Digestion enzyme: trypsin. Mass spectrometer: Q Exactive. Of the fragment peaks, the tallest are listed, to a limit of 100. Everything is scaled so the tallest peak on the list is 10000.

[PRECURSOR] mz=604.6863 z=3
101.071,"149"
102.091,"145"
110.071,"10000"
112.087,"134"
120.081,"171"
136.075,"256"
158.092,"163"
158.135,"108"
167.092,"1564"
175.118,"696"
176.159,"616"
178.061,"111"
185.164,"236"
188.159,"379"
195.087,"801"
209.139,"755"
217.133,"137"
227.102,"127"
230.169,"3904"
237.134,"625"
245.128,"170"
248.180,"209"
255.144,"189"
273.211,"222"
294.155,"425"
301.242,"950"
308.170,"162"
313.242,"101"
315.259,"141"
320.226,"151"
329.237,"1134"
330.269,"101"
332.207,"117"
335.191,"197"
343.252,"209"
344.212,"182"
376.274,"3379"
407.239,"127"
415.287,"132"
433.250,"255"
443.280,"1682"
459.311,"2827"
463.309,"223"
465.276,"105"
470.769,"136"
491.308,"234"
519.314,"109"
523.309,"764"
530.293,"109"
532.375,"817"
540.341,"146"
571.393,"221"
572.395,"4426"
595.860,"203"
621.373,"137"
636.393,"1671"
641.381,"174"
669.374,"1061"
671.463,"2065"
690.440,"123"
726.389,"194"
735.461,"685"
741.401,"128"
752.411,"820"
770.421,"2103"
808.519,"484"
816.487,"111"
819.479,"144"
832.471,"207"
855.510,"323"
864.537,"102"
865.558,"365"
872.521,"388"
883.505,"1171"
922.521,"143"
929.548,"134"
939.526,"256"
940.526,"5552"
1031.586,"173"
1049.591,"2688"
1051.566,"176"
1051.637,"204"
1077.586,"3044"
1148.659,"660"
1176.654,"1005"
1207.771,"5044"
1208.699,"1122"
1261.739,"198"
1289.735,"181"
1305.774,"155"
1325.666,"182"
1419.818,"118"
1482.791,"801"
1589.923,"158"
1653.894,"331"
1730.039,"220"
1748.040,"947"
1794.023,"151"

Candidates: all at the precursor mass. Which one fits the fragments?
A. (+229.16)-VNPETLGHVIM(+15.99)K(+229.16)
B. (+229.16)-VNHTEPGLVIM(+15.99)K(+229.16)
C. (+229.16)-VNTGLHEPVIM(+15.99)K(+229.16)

Answer: A

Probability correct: 99%
Matched peaks:
| m/z | ion |
|---|---|
| 376.274 | y1 |
| 523.309 | y2 |
| 636.393 | y3 |
| 735.461 | y4 |
| 872.521 | y5 |
| 929.548 | y6 |
| 465.276 | y6²⁺ |
| 329.237 | b1 |
| 443.280 | b2 |
| 669.374 | b4 |
| 770.421 | b5 |
| 883.505 | b6 |
| 940.526 | b7 |
| 1077.586 | b8 |
| 1176.654 | b9 |
| 1289.735 | b10 |
| 459.311 | y2-CH4SO |
| 572.395 | y3-CH4SO |
| 671.463 | y4-CH4SO |
| 808.519 | y5-CH4SO |
| 1305.774 | y10-CH4SO |
| 1419.818 | y11-CH4SO |
| 752.411 | b5-H2O |
| 922.521 | b7-H2O |
| 530.293 | b8-H2O²⁺ |
| 301.242 | a1 |
| 415.287 | a2 |
| 641.381 | a4 |
| 855.510 | a6 |
| 1049.591 | a8 |
| 1148.659 | a9 |
| 1261.739 | a10 |
| 167.092 | internal-GH-CO |
| 195.087 | internal-GH |
| 209.139 | internal-HV-CO |
| 227.102 | internal-PE |
| 237.134 | internal-HV |
| 294.155 | internal-GHV |
| 308.170 | internal-LGH |
| 407.239 | internal-LGHV |
| 110.071 | Imm-H |
| 230.169 | cleaved tag |